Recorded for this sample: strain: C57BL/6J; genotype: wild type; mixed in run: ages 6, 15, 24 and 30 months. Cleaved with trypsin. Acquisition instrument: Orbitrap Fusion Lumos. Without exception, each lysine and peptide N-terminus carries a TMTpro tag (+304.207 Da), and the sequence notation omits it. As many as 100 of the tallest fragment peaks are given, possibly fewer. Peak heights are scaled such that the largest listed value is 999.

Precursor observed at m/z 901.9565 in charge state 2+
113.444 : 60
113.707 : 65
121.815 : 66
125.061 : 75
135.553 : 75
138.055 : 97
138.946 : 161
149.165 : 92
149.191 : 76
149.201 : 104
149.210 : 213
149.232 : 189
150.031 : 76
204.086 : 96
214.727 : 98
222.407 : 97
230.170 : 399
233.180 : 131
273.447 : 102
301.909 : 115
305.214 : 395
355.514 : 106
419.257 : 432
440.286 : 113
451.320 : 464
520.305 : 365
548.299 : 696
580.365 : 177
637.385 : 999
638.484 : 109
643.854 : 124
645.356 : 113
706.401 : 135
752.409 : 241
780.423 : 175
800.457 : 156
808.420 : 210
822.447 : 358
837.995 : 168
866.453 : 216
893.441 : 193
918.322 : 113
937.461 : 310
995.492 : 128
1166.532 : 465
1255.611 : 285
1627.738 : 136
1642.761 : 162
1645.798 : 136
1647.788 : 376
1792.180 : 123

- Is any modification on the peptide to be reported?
  No, there is none to report.

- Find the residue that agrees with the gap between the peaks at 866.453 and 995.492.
  The peaks are 129.039 apart, matching glutamate (E) with residue mass 129.043.

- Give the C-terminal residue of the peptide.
  Residue: lysine (K).

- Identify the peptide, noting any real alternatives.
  {"NEPYENDGEK": "secure"}

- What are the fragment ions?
  m/z 305.214: tag ion
m/z 419.257: b1
m/z 451.320: y1
m/z 520.305: a2
m/z 548.299: b2
m/z 580.365: y2
m/z 637.385: y3
m/z 645.356: b3
m/z 752.409: y4
m/z 780.423: a4
m/z 808.420: b4
m/z 866.453: y5
m/z 893.441: prec-NH3^2
m/z 937.461: b5
m/z 995.492: y6
m/z 1166.532: b7
m/z 1255.611: y8

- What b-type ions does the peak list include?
  b1, b2, b3, b4, b5 and b7.

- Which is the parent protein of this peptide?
  Phosphatidylinositol transfer protein beta isoform (Pitpnb, P53811), residues 45 to 54.

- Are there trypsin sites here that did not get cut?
  Zero.

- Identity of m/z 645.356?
  The signal at m/z 645.356 corresponds to b3, namely the first 3 residues (NEP), charge 1+.